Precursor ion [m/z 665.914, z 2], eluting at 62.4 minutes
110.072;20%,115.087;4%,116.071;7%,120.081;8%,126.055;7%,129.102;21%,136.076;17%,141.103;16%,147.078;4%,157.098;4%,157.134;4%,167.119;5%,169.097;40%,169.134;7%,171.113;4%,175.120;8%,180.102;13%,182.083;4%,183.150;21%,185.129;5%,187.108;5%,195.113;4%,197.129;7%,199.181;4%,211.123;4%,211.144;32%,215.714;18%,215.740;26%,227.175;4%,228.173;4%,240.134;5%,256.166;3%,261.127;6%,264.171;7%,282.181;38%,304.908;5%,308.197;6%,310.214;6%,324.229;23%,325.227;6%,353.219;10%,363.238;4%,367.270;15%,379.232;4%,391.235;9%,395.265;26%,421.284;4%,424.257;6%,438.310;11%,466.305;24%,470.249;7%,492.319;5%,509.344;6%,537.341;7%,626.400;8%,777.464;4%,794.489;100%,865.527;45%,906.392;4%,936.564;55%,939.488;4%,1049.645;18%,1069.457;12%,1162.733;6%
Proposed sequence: APLLAAPAPIVAAR (99%)
Mods: none | Molecular formula: C62H107N17O15 | Intensity explained: 68% | Bond coverage: 7 of 13 | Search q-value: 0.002 | Precursor neutral mass: 1329.813 Da | Order taken from the database: A1-P2, P7-A8, P9-A13
Interpreted peaks: 141.103: a2, 157.134: LA-CO internal, 169.097: b2, 171.113: VA internal, 175.120: y1, 183.150: PL-CO internal, 185.129: LA internal, 199.181: LL-CO internal, 211.144: PL internal, 227.175: LL internal, 240.134: AAP internal, 256.166: LAA internal, 264.171: b3-H2O, 282.181: b3, 310.214: PIV internal, 324.229: PLL internal, 353.219: LAAP internal, 367.270: a4, 379.232: PAPI internal, 395.265: b4, 438.310: a5, 466.305: b5, 509.344: a6, 537.341: b6, 626.400: y6, 777.464: y8-NH3, 794.489: y8, 865.527: y9, 936.564: y10, 1049.645: y11, 1162.733: y12

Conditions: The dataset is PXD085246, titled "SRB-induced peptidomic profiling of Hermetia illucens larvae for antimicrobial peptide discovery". The sample analysed here came from Hermetia illucens. The study looks for antimicrobial peptides that black soldier fly larvae make when challenged with the sulfate-reducing bacterium Desulfovibrio vulgaris. Fifth-instar larvae injected with D. vulgaris were compared with untreated control larvae by peptidomics, and upregulated peptides were screened as antimicrobial candidates. Conditions of this sample: material: whole larvae; time: fifth-instar larvae, 24 h after challenge; treatment: untreated control; extract: 8 M urea lysate, ultrafiltration filtrate (peptides). The analysis was done without digesting the sample with a protease. Mass spectrometer Q Exactive HF-X, fragmentation HCD.